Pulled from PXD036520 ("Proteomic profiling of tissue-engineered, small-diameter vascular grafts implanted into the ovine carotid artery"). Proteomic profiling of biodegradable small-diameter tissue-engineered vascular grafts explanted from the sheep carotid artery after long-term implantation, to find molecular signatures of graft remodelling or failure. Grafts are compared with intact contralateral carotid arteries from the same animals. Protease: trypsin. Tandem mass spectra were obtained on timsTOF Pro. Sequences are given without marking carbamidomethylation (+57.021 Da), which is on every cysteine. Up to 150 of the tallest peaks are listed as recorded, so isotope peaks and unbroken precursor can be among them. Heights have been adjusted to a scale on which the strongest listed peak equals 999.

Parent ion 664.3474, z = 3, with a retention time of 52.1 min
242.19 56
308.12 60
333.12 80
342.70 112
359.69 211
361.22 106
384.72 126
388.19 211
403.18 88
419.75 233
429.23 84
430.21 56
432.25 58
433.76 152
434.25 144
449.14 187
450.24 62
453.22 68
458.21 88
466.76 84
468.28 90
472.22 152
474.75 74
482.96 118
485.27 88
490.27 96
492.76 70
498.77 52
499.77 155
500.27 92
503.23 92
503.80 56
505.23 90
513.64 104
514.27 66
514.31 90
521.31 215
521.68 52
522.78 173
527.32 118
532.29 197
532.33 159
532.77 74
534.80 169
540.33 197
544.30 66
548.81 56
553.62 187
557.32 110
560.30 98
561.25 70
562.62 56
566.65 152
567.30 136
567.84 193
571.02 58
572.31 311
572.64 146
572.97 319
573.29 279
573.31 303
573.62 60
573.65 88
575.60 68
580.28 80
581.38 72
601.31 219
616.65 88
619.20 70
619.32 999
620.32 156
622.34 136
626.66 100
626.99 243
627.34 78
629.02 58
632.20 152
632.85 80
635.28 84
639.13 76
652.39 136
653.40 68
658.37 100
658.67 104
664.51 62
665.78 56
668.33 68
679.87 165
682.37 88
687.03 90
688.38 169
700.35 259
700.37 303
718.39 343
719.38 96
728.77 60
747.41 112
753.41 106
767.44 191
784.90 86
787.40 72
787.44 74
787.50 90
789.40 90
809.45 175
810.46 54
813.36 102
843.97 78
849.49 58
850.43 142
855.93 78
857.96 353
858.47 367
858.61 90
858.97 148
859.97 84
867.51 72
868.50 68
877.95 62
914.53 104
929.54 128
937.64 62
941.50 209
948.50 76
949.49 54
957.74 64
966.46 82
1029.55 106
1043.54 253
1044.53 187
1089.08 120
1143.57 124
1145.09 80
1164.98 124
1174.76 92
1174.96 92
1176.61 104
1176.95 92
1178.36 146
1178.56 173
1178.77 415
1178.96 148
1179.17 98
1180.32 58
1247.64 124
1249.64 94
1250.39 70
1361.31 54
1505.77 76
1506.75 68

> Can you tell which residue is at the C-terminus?
Lysine [K].

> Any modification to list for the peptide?
Yes. Modification list: acetylation on the N-terminus.

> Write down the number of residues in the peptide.
Residues: 17.

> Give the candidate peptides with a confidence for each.
(ac)-AYPLEKALDVMVSTFHK, probability 0.99

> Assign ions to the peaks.
359.69  y6++
468.28  internal-PLEK
474.75  y8++
514.27  y4-H2O+
532.29  y4+
601.31  y5-H2O+
619.32  y5+
620.32  y5+ 13C
658.67  parent-NH3+++
679.87  y12-NH3++
688.38  y12++
700.37  y6-H2O+
718.39  y6+
809.45  y14++
857.96  y15++
948.50  y8+
1043.54  b9+
1176.61  y10+
1247.64  y11+

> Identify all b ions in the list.
b9.

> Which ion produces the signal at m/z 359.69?
m/z 359.69 is labelled y6++, which refers to the last 6 residues (VSTFHK), charge 2+.

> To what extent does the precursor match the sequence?
Error in ppm: -1.5 (calculated m/z 664.3484).

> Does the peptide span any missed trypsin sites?
It contains 1, located after K6.